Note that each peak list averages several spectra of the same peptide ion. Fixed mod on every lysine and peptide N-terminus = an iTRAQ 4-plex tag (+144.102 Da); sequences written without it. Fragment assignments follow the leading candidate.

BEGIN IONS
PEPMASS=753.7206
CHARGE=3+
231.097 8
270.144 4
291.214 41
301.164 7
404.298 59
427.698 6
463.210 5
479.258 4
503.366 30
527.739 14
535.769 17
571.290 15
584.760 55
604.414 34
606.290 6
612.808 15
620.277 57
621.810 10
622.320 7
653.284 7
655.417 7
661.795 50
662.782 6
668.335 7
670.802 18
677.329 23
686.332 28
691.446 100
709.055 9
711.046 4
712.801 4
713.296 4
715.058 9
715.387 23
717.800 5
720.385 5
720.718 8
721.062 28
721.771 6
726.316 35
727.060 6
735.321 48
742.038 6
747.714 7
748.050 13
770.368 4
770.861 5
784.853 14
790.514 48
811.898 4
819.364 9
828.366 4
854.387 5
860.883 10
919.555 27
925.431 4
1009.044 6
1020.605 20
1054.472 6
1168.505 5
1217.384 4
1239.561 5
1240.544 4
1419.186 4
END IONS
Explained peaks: 291.21 y1, 404.30 y2, 503.37 y3, 604.41 y4, 691.45 y5, 790.51 y6, 919.56 y7, 1020.61 y8, 854.39 b6, 427.70 b6++, 925.43 b7, 463.21 b7++, 1054.47 b8, 527.74 b8++, 1168.51 b9, 584.76 b9++, 1239.56 b10, 620.28 b10++, 670.80 b11++, 735.32 b12++, 784.85 b13++, 828.37 b14++, 301.16 b2-H3PO4, 535.77 b9-H3PO4++, 571.29 b10-H3PO4++, 621.81 b11-H3PO4++, 661.80 b11-H2O++, 686.33 b12-H3PO4++, 726.32 b12-H2O++, 819.36 b14-H2O++, 721.06 precursor-H3PO4+++, 747.71 precursor-H2O+++, 748.05 precursor-NH3+++, 231.10 internal-TE, 622.32 b11-H3PO4++ isotope, 1240.54 b10 isotope
ID: SS[+79.9663]LRGEAENATEVSTVLK
Est. probability: 60%
Not ruled out: S[+79.9663]SLRGEAENATEVSTVLK (35%)
Protein's organism: Mus musculus

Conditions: This sample is of Mus musculus origin. Acquired with HCD fragmentation.